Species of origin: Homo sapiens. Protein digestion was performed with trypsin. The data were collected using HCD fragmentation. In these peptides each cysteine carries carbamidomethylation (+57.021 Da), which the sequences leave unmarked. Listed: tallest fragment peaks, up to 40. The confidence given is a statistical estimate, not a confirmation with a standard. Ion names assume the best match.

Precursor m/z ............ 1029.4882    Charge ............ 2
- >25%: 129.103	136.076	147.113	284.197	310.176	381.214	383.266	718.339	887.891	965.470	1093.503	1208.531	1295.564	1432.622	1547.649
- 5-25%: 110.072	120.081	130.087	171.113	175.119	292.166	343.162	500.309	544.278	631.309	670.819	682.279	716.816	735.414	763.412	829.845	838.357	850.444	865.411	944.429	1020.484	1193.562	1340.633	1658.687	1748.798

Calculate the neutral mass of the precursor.
2056.962 Da, calculated as (m/z − 1.00728) × 2.

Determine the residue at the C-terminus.
K (lysine).

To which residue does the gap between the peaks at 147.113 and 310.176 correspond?
Observed difference: 163.063. Matching residue: tyrosine (Y). Residue mass: 163.063.

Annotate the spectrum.
147.11 [y1+ +K], 310.18 [y2+ +Y], 381.21 [y3+ +A], 544.28 [y4+ +Y], 631.31 [y5+ +S], 718.34 [y6+ +S], 865.41 [y7+ +F], 1093.50 [y9+ +PM], 1208.53 [y10+ +D], 1295.56 [y11+ +S], 1432.62 [y12+ +H], 716.82 [y12++], 1547.65 [y13+ +D], 838.36 [y14++ +Q], 887.89 [y15++ +V], 944.43 [y16++ +I], 171.11 [b2+ +GL], 284.20 [b3+ +I], 383.27 [b4+ +V], 763.41 [b7+ +QDH], 850.44 [b8+ +S], 965.47 [b9+ +D], 1193.56 [b11+ +PM], 1340.63 [b12+ +F], 670.82 [b12++], 1748.80 [b16+], 129.10 [y1-H2O+], 130.09 [y1-NH3+], 292.17 [y2-H2O+], 1658.69 [y14-NH3+], 829.85 [y14-NH3++], 735.41 [a7+], 1020.48 [p-H2O++], 343.16 [int. VQD], 110.07 [Imm-H], 120.08 [Imm-F], 136.08 [Imm-Y]

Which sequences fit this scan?
GLIVQDHSDPMFSSYAYK (prob. 0.99)

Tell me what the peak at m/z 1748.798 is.
m/z 1748.798 is labelled b16+, which refers to the first 16 residues (GLIVQDHSDPMFSSYA), charge 1+.

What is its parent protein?
Histone-lysine N-methyltransferase NSD3 (NSD3, Q9BZ95), residues 871 to 888.

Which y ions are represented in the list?
y1, y2, y3, y4, y5, y6, y7, y9, y10, y11, y12, y13, y14, y15 and y16.

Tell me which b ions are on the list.
b2, b3, b4, b7, b8, b9, b11, b12 and b16.